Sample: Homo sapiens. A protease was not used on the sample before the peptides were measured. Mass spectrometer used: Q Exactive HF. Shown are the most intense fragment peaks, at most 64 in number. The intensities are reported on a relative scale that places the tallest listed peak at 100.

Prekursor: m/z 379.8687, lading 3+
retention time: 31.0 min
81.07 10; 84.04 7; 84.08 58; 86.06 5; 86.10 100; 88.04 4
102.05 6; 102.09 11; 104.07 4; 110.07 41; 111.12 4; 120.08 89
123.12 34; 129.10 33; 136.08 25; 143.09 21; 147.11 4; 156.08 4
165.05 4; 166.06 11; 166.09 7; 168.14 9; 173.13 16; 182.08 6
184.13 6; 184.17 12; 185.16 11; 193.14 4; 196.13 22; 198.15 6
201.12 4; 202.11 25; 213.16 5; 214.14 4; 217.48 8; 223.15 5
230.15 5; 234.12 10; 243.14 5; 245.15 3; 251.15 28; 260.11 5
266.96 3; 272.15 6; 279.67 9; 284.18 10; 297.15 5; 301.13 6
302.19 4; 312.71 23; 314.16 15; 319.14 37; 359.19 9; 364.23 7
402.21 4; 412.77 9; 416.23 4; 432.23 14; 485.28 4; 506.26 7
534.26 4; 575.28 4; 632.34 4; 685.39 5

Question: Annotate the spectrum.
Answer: 182.08 -> y1; 319.14 -> y2; 432.23 -> y3; 632.34 -> y5; 230.15 -> b2; 359.19 -> b3; 506.26 -> b4; 297.15 -> b5^2+; 301.13 -> y2-H2O; 575.28 -> b5-H2O; 364.23 -> IIH internal; 84.04 -> immonium E-H2O; 84.08 -> immonium K-NH3; 86.10 -> immonium L/I; 102.05 -> immonium E; 110.07 -> immonium H; 120.08 -> immonium F; 136.08 -> immonium Y

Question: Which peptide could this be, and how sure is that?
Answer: KTEFSIIHY
ID confidence: 0.99

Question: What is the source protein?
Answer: Myosin-11 (MYH11, P35749), residues 572 to 580.

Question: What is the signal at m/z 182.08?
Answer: The annotation at m/z 182.08 is y1, which stands for the last residue (Y), charge 1+.

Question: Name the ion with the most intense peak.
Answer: m/z 86.10 is assigned as immonium L/I, that is, the immonium ion of leucine or isoleucine.

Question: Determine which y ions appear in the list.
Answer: y1, y2, y3 and y5.